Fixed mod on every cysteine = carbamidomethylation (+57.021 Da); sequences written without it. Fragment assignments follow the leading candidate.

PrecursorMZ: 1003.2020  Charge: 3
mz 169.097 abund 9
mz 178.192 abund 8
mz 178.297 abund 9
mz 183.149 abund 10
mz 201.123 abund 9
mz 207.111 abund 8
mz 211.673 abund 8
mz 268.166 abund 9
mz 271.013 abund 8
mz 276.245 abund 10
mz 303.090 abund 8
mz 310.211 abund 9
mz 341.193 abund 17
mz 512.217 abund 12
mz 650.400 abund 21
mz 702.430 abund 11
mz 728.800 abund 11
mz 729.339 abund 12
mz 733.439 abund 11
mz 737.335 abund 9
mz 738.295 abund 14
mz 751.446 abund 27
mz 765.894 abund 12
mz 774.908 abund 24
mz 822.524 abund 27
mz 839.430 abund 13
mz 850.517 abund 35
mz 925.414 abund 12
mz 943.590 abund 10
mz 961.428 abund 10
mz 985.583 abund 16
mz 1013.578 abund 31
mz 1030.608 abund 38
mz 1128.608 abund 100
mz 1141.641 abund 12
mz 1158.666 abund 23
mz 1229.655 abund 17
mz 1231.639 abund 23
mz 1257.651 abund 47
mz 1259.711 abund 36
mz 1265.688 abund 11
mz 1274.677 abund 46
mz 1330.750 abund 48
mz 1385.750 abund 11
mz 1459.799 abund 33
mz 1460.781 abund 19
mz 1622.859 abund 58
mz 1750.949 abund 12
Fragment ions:
ion	m/z
PA internal	169.10
VT internal	201.12
PAV internal	268.17
PLV internal	310.21
b3	341.19
b6	650.40
y6	702.43
b7-H2O	733.44
b7	751.45
b13(2+)	774.91
a8	822.52
b14(2+)	839.43
b8	850.52
a9	985.58
b9	1013.58
y9	1030.61
b10	1128.61
y10-NH3	1141.64
y10	1158.67
a11	1229.66
b21(2+)	1231.64
b11	1257.65
y11	1259.71
y12	1330.75
b12	1385.75
y13	1459.80
y14	1622.86
y15	1750.95
Shortlist: {"[Acetyl]-AARPLVTVYDEKYEATQSQIRLPAVF": 0.99}
PTMs: acetylation on the N-terminus
Monoisotopic mass: 3006.5815 Da
Matched intensity: 75%
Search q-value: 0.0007
From protein: Large ribosomal subunit protein uL4 (rpl-4, O02056)
Position in protein: 2-27
Species: Caenorhabditis elegans
Residues whose order the peaks leave open: A1-R3, P4-V6, S18-I20, L22-F26

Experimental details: Derived from Caenorhabditis elegans. Sample details: strain: syp-4::ha(ie29); gfp::cosa-1(meIs8); genotype: HA-tagged SYP-4, GFP-tagged COSA-1; material: meiotic nuclei from germline; time: young adult (48 hours after L1); medium: peptone-enriched nematode growth medium with E. coli OP50; treatment: bait: anti-HA antibody (SYP-4::HA); extract: anti-HA immunoprecipitation, in-gel digestion. Protease used: chymotrypsin.